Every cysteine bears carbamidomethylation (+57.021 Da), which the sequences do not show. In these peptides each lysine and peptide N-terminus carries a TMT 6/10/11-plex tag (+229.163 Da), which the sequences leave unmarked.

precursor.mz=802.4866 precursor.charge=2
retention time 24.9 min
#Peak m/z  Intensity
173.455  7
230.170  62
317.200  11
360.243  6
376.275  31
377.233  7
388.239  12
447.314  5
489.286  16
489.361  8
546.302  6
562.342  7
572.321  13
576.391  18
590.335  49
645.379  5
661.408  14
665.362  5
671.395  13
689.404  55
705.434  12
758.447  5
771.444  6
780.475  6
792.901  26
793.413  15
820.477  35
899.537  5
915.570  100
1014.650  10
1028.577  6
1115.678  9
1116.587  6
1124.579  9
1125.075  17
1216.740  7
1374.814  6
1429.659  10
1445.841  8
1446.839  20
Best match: SATTVPIESLK, 0.99
Calculated monoisotopic mass: 1602.9598 Da; Intensity explained: 68%; Bond coverage: 9 of 10; Protein's organism: Arabidopsis thaliana; Neutral mass: 1602.959 Da
Fragment matches: 230.170 (intact tag), 317.200 (b1), 360.243 (a2), 376.275 (y1), 388.239 (b2), 489.286 (b3), 489.361 (y2), 562.342 (a4), 572.321 (b4-H2O), 576.391 (y3), 590.335 (b4), 661.408 (a5), 671.395 (b5-H2O), 689.404 (b5), 705.434 (y4), 899.537 (b7), 915.570 (y6), 1028.577 (b8), 1115.678 (y8), 1216.740 (y9)

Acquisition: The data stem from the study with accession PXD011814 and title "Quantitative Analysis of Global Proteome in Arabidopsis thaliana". The biological material was derived from Arabidopsis thaliana. Proteins were digested with trypsin. Recorded with HCD fragmentation (instrument: Q Exactive).